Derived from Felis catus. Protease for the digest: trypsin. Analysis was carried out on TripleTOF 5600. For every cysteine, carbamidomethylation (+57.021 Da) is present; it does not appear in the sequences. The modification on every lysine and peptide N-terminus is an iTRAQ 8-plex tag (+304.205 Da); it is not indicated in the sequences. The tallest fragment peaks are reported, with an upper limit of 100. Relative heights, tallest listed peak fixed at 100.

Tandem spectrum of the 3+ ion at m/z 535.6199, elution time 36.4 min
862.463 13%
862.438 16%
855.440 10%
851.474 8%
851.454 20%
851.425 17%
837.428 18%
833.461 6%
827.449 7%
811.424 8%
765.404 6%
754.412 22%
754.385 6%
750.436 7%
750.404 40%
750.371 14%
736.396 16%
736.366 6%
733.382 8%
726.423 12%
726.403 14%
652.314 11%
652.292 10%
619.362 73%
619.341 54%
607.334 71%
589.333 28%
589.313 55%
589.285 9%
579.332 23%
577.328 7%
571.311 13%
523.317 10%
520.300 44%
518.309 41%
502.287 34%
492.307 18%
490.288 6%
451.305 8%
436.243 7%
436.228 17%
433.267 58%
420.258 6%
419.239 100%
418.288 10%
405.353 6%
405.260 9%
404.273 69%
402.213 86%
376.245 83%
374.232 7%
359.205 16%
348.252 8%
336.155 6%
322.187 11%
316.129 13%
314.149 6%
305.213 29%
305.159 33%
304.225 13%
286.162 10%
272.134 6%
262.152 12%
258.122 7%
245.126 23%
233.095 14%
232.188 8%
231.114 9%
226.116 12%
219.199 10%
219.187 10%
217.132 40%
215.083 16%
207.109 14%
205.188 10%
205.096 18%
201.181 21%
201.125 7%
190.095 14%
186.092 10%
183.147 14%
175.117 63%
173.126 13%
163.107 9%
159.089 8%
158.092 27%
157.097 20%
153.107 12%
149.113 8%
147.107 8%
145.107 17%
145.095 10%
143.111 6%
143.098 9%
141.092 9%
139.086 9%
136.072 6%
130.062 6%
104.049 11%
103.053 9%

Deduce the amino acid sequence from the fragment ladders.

The precursor is at m/z 535.6199, its charge is 3+, and its neutral mass is 1603.838 Da.

y series read C-terminus first; origin at water plus a proton (19.018):
y1 175.117: +156.099 = R
y2 322.187: +147.070 = F
y3 419.239: +97.052 = P
y4 518.309: +99.070 = V
y5 619.362: +101.053 = T
y6 750.404: +131.042 = M
y7 851.454: +101.050 = T
From the last y ion up to MH+: 753.39 = residues left unassigned

Reading from the N-terminal end, the b series starts at a proton (1.007):
b1 376.245: +375.238 = A with the terminal +304.21
b2 433.267: +57.022 = G
b3 520.300: +87.033 = S
b4 607.334: +87.034 = S
b5 754.412: +147.078 = F
b6 855.440: +101.028 = T

The match is the peptide AGSSFTMTVPFR. Its calculated mass is 1603.834 Da.

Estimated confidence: 0.99
Fragment assignments: y3+ = 419.239, y3-NH3+ = 402.213, b1+ = 376.245, y5+ = 619.362, b4+ = 607.334, y1+ = 175.117, b2+ = 433.267, b3+ = 520.300, y4+ = 518.309, int PF-CO = 217.132, y6+ = 750.404, b3-H2O+ = 502.287, y2-NH3+ = 305.159, intact tag = 305.213, b4-H2O+ = 589.333, y1-NH3+ = 158.092, int PF = 245.126, b5+ = 754.412, y7+ = 851.454, b6-H2O+ = 837.428, a3+ = 492.307, int TM-H2O = 215.083, b5-H2O+ = 736.396, int TM = 233.095, a5+ = 726.403, y2+ = 322.187, b6+ = 855.440, a1+ = 348.252, y6-NH3+ = 733.382, int TV = 201.125, a6+ = 827.449, int SFT = 336.155